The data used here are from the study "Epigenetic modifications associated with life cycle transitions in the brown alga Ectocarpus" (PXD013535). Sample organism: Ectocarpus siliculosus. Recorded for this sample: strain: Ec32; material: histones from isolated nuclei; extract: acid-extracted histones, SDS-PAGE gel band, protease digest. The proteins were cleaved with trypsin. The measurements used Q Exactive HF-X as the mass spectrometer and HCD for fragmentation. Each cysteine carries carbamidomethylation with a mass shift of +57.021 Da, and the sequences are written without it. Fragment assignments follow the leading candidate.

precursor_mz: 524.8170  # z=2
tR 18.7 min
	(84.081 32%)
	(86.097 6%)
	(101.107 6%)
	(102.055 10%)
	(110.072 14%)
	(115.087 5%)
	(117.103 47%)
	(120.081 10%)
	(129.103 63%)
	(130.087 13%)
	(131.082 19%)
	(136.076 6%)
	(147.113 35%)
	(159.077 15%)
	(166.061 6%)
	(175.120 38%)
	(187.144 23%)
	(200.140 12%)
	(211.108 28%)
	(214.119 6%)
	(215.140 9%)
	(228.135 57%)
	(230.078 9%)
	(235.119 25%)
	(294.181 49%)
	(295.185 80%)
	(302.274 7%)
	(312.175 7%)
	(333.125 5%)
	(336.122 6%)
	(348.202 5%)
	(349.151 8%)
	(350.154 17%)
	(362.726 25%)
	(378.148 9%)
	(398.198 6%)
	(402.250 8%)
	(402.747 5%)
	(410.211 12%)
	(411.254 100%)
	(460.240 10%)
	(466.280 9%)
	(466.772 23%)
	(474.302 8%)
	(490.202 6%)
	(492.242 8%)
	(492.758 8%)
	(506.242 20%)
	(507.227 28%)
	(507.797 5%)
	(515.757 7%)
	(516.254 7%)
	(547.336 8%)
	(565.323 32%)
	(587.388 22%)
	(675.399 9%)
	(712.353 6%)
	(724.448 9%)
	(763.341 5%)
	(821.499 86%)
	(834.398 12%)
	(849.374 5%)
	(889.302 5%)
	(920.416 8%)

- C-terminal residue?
  K (lysine).

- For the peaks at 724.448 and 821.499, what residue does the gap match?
  Gap 97.051: proline (P), residue mass 97.053.

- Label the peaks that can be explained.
  147.11 y1 +K | 474.30 y5 | 587.39 y6 +L | 724.45 y7 +H | 362.73 y7++ | 821.50 y8 +P | 411.25 y8++ | 228.14 b2 +VQ | 129.10 y1-H2O | 130.09 y1-NH3 | 466.77 y9-NH3++ | 211.11 b2-NH3 | 200.14 a2 | 348.20 int. PHL | 547.34 int. PHLKA | 84.08 K-NH3 immonium | 86.10 L/I immonium | 101.11 K immonium | 110.07 H immonium

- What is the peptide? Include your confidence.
  VQPHLKAGAK (prob. 0.99)

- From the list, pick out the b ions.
  b2.

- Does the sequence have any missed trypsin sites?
  The chain stayed uncut after K6, which makes 1.

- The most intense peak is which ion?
  m/z: 411.254 | Ion: y8++ | Description: the last 8 residues (PHLKAGAK), charge 2+